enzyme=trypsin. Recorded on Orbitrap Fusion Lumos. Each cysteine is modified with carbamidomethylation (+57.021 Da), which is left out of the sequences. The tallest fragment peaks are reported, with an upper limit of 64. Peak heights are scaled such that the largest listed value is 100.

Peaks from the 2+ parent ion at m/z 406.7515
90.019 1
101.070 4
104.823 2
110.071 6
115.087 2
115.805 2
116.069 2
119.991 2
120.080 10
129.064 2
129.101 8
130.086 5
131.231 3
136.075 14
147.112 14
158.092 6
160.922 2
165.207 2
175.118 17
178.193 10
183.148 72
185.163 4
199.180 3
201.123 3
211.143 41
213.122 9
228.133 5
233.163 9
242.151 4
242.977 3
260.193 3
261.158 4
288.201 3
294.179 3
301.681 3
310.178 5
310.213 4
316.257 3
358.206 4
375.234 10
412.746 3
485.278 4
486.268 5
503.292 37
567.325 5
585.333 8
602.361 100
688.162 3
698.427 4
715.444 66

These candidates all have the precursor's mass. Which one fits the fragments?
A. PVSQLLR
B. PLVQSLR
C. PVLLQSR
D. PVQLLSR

Chosen: B (PLVQSLR).

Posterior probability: 0.99
What each peak is: 602.361 y5; 183.148 a2; 715.444 y6; 211.143 b2; 503.292 y4; 175.118 y1; 375.234 y3; 585.333 y5-NH3; 158.092 y1-NH3; 486.268 y4-NH3; 228.133 internal-VQ; 310.213 b3; 485.278 y4-H2O; 358.206 y3-NH3; 101.070 imm. Q; 201.123 internal-SL; 301.681 y5^2; 288.201 y2